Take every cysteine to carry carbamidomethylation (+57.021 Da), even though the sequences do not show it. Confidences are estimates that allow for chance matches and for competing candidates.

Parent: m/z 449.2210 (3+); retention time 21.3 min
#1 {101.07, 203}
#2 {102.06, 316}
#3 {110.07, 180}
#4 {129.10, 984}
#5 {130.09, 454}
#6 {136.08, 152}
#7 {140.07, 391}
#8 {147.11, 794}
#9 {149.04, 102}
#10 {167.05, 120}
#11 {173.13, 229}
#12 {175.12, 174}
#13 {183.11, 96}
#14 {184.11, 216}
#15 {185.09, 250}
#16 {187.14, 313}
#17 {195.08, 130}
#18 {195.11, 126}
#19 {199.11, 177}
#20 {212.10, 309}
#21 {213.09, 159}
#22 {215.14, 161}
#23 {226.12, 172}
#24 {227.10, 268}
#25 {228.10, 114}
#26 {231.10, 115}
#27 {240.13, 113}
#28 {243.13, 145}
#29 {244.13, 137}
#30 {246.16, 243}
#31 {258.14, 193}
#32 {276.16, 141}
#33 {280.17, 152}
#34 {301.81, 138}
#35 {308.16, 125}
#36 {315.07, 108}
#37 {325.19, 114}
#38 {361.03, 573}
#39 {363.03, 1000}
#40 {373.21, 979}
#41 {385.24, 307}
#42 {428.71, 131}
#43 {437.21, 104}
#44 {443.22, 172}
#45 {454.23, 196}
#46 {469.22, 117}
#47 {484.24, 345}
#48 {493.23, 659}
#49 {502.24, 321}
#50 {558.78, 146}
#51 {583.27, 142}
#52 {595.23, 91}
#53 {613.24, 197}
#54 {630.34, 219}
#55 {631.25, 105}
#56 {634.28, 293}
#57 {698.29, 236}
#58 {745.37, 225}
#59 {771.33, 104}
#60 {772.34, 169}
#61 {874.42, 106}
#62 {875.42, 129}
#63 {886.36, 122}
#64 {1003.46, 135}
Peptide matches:
#1 QTIEEDKEPEK - 0.99
Elemental formula: C56H92N14O24 | Theoretical neutral mass: 1344.6409 Da | Explained intensity: 57% | Backbone bonds with an ion: 8 of 10 | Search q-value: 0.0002
Fragment ions:
#1 {101.07, 203} (a1)
#2 {102.06, 316} (immonium E)
#3 {110.07, 180} (?)
#4 {129.10, 984} (y1-18)
#5 {130.09, 454} (y1-17)
#6 {136.08, 152} (?)
#7 {140.07, 391} (?)
#8 {147.11, 794} (y1)
#9 {149.04, 102} (?)
#10 {167.05, 120} (?)
#11 {173.13, 229} (?)
#12 {175.12, 174} (?)
#13 {183.11, 96} (?)
#14 {184.11, 216} (?)
#15 {185.09, 250} (?)
#16 {187.14, 313} (int TI-28)
#17 {195.08, 130} (?)
#18 {195.11, 126} (?)
#19 {199.11, 177} (int EP-28)
#20 {212.10, 309} (b2-18)
#21 {213.09, 159} (b2-17)
#22 {215.14, 161} (int TI)
#23 {226.12, 172} (?)
#24 {227.10, 268} (int EP)
#25 {228.10, 114} (?)
#26 {231.10, 115} (?)
#27 {240.13, 113} (?)
#28 {243.13, 145} (int IE)
#29 {244.13, 137} (int DK)
#30 {246.16, 243} (?)
#31 {258.14, 193} (y2-18)
#32 {276.16, 141} (y2)
#33 {280.17, 152} (?)
#34 {301.81, 138} (?)
#35 {308.16, 125} (?)
#36 {315.07, 108} (?)
#37 {325.19, 114} (b3-18)
#38 {361.03, 573} (?)
#39 {363.03, 1000} (?)
#40 {373.21, 979} (y3)
#41 {385.24, 307} (?)
#42 {428.71, 131} (y7-18^2+)
#43 {437.21, 104} (?)
#44 {443.22, 172} (prec-18^3+)
#45 {454.23, 196} (b4-18)
#46 {469.22, 117} (?)
#47 {484.24, 345} (y4-18)
#48 {493.23, 659} (y8-18^2+)
#49 {502.24, 321} (y8^2+)
#50 {558.78, 146} (y9^2+)
#51 {583.27, 142} (b5-18)
#52 {595.23, 91} (?)
#53 {613.24, 197} (?)
#54 {630.34, 219} (y5)
#55 {631.25, 105} (?)
#56 {634.28, 293} (?)
#57 {698.29, 236} (b6-18)
#58 {745.37, 225} (y6)
#59 {771.33, 104} (?)
#60 {772.34, 169} (?)
#61 {874.42, 106} (y7)
#62 {875.42, 129} (?)
#63 {886.36, 122} (?)
#64 {1003.46, 135} (y8)

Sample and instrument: Species listed for the study: Bos taurus and Mus musculus. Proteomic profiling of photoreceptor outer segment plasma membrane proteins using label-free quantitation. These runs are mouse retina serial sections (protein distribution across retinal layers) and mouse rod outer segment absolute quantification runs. Sample conditions: material: retina serial section; section number: 4. The digest was prepared with trypsin. Instrument: Q Exactive HF, HCD.